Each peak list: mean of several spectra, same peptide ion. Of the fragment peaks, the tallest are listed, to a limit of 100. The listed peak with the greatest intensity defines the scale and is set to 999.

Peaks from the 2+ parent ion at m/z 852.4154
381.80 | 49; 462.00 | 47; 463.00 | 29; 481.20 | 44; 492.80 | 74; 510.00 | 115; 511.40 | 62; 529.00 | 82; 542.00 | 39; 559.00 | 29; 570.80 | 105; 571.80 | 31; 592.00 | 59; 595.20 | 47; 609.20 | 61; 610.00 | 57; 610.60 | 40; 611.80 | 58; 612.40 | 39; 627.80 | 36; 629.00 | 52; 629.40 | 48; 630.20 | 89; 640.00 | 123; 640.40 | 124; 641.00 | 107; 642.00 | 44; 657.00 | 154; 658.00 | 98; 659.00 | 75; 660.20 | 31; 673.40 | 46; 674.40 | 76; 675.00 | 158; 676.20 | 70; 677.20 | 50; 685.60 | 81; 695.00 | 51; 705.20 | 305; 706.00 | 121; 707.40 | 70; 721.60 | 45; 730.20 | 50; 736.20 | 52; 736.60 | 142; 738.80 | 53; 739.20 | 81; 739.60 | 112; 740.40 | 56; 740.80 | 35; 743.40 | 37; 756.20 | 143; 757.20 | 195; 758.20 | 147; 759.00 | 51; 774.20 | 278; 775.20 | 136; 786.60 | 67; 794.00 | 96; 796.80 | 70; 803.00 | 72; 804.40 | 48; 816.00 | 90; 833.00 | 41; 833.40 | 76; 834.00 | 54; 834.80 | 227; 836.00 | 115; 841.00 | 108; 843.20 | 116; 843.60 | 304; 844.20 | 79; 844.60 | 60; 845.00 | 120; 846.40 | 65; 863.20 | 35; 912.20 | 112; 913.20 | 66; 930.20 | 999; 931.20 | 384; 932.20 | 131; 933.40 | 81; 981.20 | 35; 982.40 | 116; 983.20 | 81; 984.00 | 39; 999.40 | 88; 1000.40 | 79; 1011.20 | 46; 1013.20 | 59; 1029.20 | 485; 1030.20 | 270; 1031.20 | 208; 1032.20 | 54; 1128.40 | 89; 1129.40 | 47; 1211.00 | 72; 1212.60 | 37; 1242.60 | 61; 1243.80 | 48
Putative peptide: FSVQNVVPQPDGDSSK, very high
Modified residues: none; Molecular formula: C73H114N20O27
Fragment annotation: 705.20 y7, 930.20 y9, 1029.20 y10, 1128.40 y11, 685.60 y13^2+, 462.00 b4, 675.00 b6, 774.20 b7, 999.40 b9, 912.20 y9-H2O, 1011.20 y10-H2O, 559.00 b5-NH3, 756.20 b7-H2O, 757.20 b7-NH3, 982.40 b9-NH3, 843.60 p-H2O^2+, 775.20 b7 iso1, 931.20 y9 iso1, 1030.20 y10 iso1, 1129.40 y11 iso1

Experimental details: The analysed material came from Danio rerio. MS/MS fragmentation: CID. Expect fragment mass errors of up to 0.5 m/z.